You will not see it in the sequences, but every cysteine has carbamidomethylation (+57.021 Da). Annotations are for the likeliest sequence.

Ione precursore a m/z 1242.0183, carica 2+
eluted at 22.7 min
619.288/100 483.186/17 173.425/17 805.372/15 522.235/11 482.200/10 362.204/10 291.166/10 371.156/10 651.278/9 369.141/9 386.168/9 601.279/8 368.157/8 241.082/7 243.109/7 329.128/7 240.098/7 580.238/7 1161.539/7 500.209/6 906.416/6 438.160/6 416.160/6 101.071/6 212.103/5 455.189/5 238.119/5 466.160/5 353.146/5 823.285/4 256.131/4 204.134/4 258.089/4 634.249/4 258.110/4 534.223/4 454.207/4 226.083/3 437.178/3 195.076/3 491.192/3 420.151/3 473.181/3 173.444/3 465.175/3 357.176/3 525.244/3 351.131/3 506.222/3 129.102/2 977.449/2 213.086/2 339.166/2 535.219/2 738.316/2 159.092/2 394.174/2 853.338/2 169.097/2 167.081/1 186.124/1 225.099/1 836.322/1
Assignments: 204.134: y2 +GK, 291.166: y3 +S, 362.204: y4 +A, 522.235: y5 +C, 619.288: y6 +P, 805.372: y7 +W, 906.416: y8 +T, 977.449: y9 +A, 1161.539: y11 +PS, 258.110: b2 +QE, 386.168: b3 +Q, 500.209: b4 +N, 129.102: y1-H2O, 186.124: y2-H2O, 601.279: y6-H2O, 240.098: b2-H2O, 241.082: b2-NH3, 368.157: b3-H2O, 369.141: b3-NH3, 482.200: b4-H2O, 483.186: b4-NH3, 580.238: b5-NH3, 651.278: b6-NH3, 738.316: b7-NH3, 853.338: b8-NH3, 101.071: a1, 169.097: internal PA, 212.103: internal NP, 238.119: internal PAS-H2O, 243.109: internal QN, 256.131: internal PAS, 258.089: internal PC, 329.128: internal PCA, 357.176: internal PSAT, 371.156: internal PASD, 416.160: internal PCAS, 473.181: internal PCASG, 534.223: internal PASDY, 159.092: W immonium
Leading candidate: QEQNPASDYCEPSATWPCASGK
Estimated probability: 99%
Mods: only the fixed ones
Theoretical neutral mass: 2482.0165 Da
Cleavages seen: 12 of 21
Order taken from the database: Q1-E2, P5-E11, P12-S13, G21-K22

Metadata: The material is from Arabidopsis thaliana. Conditions of this sample: strain: T87 cell line; material: cultured cells; genotype: stably expressing 3xFLAG-10xHis-NRPE1 and GFP; extract: anti-FLAG affinity purified Pol V complex; medium: JPL3 medium. Cleavage enzyme: trypsin. The instrument in this experiment was Q Exactive; ions were fragmented by HCD.